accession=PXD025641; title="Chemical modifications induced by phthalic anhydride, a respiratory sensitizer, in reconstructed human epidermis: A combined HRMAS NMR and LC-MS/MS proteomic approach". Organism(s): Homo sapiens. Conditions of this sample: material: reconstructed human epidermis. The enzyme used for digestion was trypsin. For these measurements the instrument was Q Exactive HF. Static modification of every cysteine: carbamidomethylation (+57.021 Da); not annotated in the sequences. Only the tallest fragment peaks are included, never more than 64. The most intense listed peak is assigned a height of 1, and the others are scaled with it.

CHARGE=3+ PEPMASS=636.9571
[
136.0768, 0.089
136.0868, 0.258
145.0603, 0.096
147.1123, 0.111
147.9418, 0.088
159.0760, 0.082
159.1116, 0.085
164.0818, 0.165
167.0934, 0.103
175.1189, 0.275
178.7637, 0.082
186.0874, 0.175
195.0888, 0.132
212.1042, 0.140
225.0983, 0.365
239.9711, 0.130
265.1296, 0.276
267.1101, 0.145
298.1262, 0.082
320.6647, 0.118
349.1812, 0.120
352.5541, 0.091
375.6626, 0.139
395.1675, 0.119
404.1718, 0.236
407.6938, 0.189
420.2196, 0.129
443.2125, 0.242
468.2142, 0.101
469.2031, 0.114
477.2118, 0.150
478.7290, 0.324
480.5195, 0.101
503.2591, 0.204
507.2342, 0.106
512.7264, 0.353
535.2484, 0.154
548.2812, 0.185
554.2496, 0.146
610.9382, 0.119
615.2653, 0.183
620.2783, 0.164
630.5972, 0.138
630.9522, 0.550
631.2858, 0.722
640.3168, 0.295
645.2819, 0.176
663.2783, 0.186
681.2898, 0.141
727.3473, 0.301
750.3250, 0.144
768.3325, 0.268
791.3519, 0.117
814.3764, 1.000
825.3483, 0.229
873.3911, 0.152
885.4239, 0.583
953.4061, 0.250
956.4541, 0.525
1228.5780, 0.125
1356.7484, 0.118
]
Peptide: [Delta:H(2)C(2)]-HTQNSSSGQAASSHEQAR
Confidence: probable, 85%
Competing matches: anything else, outside chance, 15%
Precursor error: +1.3 ppm | Intensity explained: 75% | Backbone bonds with an ion: 13 of 17 | Source protein: Filaggrin (FLG, P20930) | Protein positions: 684-701 | Neutral mass: 1907.849 Da | Residues the ladder does not order: Q3-N4, E15-A17
Identified fragments:
- y7, 814.3764
- p-NH3+++, 631.2858
- y8, 885.4239
- p-H2O+++, 630.9522
- y9, 956.4541
- int(SH), 225.0983
- b10++, 512.7264
- y9++, 478.7290
- y6, 727.3473
- y5, 640.3168
- b2, 265.1296
- y1, 175.1189
- b7, 768.3325
- a1, 136.0868
- b9, 953.4061
- y8++, 443.2125
- b8-H2O++, 404.1718
- b8, 825.3483
- y4, 503.2591
- y7++, 407.6938
- b6-H2O, 663.2783
- int(GQ), 186.0874
- b1, 164.0818
- y17++, 873.3911
- b9++, 477.2118
- int(HE), 267.1101
- b7-H2O, 750.3250
- b6, 681.2898
- b7-H2O++, 375.6626
- y12, 1228.5780
- int(HEQ), 395.1675
- y5++, 320.6647
- b4, 507.2342
- int(SG), 145.0603
- int(AS), 159.0760